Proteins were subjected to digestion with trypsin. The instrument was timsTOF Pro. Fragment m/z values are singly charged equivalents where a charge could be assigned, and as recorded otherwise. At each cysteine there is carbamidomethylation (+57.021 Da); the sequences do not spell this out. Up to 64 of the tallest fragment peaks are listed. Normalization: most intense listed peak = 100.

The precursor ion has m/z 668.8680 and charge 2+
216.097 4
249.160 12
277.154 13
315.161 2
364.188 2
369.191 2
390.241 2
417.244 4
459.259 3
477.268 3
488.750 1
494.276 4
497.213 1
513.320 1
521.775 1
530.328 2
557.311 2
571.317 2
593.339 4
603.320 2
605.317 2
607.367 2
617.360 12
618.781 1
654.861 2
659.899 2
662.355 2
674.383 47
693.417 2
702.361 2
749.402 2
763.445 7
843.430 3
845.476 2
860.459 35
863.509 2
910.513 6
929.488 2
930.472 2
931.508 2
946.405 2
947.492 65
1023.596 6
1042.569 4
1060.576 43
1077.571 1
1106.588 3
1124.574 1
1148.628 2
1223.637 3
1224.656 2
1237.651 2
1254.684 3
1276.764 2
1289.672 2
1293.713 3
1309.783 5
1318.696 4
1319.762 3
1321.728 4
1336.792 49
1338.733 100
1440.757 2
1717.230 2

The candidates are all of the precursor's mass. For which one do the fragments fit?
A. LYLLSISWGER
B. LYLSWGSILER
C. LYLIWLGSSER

Chosen: B (LYLSWGSILER). Series b and y, matched ions: 5 for A, 11 for B and 5 for C.

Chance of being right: 0.99
Peak assignments:
  417.244 y3
  530.328 y4
  617.360 y5
  674.383 y6
  860.459 y7
  947.492 y8
  1060.576 y9
  1223.637 y10
  277.154 b2
  390.241 b3
  477.268 b4
  843.430 y7-17
  929.488 y8-18
  930.472 y8-17
  1042.569 y9-18
  603.320 y10-18^2
  459.259 b4-18
  702.361 b6-18
  249.160 a2
  364.188 internal YLS